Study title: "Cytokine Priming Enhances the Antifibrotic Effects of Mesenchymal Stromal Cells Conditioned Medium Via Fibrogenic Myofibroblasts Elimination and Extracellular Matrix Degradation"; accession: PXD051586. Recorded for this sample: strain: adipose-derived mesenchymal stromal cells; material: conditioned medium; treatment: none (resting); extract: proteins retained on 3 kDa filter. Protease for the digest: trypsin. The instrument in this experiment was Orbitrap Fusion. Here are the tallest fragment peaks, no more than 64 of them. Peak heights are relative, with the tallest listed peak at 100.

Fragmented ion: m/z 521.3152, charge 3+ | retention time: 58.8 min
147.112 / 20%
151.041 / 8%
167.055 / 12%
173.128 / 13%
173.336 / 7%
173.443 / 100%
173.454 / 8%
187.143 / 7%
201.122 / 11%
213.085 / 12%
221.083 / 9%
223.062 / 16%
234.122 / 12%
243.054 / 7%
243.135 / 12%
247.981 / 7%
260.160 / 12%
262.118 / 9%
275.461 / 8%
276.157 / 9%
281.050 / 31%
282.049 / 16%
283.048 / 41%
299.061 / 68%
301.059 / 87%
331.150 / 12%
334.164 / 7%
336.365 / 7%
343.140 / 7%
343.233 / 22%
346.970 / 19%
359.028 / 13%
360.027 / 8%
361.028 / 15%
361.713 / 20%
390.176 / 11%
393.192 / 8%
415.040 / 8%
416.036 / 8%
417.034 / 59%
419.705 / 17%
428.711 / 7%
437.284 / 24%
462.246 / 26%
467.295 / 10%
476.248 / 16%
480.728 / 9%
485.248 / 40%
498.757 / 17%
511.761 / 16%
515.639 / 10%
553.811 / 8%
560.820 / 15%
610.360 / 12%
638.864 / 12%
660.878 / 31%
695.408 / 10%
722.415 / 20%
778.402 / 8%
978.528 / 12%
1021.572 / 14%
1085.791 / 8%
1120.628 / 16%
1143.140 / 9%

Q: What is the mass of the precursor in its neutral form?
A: M = (m/z − 1.00728) × 3 = 1560.924 Da.

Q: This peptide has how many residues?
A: Length: 14 residues.

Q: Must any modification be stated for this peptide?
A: No, there is none to report.

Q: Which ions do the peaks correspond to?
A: 147.112 [y1 +K]; 722.415 [y6]; 361.713 [y6^2]; 1021.572 [y9 +DAL]; 1120.628 [y10 +V]; 560.820 [y10^2]; 660.878 [y12^2 +TV]; 343.233 [b3 +KIT]; 553.811 [b10^2]; 610.360 [b11^2 +I]; 515.639 [precursor-NH3^3]

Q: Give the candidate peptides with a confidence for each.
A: KITVVDALHEIPVK, probability 99%

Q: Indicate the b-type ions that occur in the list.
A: b3, b10 and b11.

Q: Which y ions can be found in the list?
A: y1, y6, y9, y10 and y12.